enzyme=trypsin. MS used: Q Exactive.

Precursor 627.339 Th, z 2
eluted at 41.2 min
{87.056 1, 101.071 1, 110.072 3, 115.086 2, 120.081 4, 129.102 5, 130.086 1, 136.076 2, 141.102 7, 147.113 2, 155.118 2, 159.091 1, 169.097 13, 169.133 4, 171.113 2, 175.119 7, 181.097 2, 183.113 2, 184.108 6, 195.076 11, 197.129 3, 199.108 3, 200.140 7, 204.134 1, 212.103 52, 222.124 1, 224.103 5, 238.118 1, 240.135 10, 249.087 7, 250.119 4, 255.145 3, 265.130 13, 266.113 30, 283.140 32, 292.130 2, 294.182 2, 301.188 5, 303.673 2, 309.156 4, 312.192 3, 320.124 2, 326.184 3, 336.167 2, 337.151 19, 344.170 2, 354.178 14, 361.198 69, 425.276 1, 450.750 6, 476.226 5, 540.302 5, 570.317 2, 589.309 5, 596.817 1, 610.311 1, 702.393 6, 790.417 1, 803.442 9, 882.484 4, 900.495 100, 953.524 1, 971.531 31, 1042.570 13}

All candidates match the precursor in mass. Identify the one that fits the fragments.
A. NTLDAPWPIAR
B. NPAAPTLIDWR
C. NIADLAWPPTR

B fits best. b and y ions matched to peaks: 2 for A, 14 for B and 2 for C.

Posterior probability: 0.99
Peak identities:
| m/z | ion |
|---|---|
| 87.06 | a(1) |
| 141.10 | internal-PA-CO |
| 159.09 | imm. W |
| 169.10 | internal-PA |
| 171.11 | internal-PT-CO |
| 175.12 | y(1) |
| 181.10 | internal-PT-H2O |
| 184.11 | a(2) |
| 195.08 | b(2)-NH3 |
| 199.11 | internal-PT |
| 212.10 | b(2) |
| 240.14 | internal-PAA |
| 255.15 | a(3) |
| 265.13 | b(3)-H2O |
| 266.11 | b(3)-NH3 |
| 283.14 | b(3) |
| 294.18 | internal-PTL-H2O |
| 312.19 | internal-PTL |
| 326.18 | a(4) |
| 336.17 | b(4)-H2O |
| 337.15 | b(4)-NH3 |
| 344.17 | y(2)-NH3 |
| 354.18 | b(4) |
| 361.20 | y(2) |
| 425.28 | internal-PTLI |
| 450.75 | y(7)++ |
| 476.23 | y(3) |
| 540.30 | internal-PTLID |
| 570.32 | y(10)++ |
| 589.31 | y(4) |
| 702.39 | y(5) |
| 803.44 | y(6) |
| 882.48 | y(7)-H2O |
| 900.50 | y(7) |
| 953.52 | y(8)-H2O |
| 971.53 | y(8) |
| 1042.57 | y(9) |